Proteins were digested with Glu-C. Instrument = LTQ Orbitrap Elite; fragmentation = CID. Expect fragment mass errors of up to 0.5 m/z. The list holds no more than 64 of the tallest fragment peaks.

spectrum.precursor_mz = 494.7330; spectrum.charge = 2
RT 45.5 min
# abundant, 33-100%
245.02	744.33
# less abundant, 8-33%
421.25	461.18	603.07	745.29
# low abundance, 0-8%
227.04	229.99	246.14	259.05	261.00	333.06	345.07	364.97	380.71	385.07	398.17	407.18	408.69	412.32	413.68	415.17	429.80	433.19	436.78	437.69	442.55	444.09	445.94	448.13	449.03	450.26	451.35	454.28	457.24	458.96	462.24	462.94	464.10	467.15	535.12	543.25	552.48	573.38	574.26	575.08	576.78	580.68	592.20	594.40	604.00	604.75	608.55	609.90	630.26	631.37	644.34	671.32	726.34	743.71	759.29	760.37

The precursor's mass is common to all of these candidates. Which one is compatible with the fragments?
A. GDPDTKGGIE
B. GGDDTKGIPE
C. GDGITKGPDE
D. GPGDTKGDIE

B = GGDDTKGIPE. Totals of matched b and y ions: 7 for A, 13 for B, 6 for C and 4 for D.

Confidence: confident
Explained peaks:
- 245.02: y(2)
- 421.25: b(9)++
- 445.94: b(5)
- 543.25: y(5)
- 644.34: y(6)
- 726.34: b(8)-H2O
- 744.33: b(8)
- 745.29: b(8) 13C
- 759.29: y(7)